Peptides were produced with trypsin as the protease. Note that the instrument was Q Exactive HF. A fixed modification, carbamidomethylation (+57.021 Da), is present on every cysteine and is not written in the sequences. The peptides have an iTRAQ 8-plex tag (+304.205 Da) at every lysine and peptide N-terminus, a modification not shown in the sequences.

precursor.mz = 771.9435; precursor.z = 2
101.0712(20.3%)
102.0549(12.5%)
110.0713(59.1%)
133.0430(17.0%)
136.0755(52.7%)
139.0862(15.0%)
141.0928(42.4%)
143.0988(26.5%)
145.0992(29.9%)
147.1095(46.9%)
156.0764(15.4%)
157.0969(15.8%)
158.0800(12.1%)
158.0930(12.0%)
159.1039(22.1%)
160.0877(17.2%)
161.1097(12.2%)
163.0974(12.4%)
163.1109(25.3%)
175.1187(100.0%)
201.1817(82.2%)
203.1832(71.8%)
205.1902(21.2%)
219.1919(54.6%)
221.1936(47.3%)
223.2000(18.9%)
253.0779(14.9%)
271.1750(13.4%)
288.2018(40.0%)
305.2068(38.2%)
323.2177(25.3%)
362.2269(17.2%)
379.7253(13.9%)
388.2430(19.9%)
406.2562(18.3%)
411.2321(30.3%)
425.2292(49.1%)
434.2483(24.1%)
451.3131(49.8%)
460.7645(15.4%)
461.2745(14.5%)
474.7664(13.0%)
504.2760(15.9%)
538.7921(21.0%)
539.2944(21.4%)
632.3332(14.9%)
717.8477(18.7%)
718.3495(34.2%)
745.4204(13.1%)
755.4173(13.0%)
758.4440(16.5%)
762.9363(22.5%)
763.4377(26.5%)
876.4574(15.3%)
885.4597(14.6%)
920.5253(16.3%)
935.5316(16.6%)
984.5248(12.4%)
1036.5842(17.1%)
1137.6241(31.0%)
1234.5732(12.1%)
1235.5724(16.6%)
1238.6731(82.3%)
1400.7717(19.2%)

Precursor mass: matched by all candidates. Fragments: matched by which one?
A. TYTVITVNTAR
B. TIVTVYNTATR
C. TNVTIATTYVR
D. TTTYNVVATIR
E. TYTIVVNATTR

Best fit: D
The b and y ions that match come to 3 for A, 3 for B, 3 for C, 8 for D and 3 for E.

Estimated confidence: high
Peaks accounted for: 136.0755 -> imm. Y; 158.0930 -> y1-NH3; 175.1187 -> y1; 271.1750 -> y2-NH3; 288.2018 -> y2; 406.2562 -> b1; 762.9363 -> precursor-H2O(2+); 763.4377 -> precursor-NH3(2+); 885.4597 -> b5; 935.5316 -> y8; 984.5248 -> b6; 1036.5842 -> y9; 1137.6241 -> y10; 1238.6731 -> b9-NH3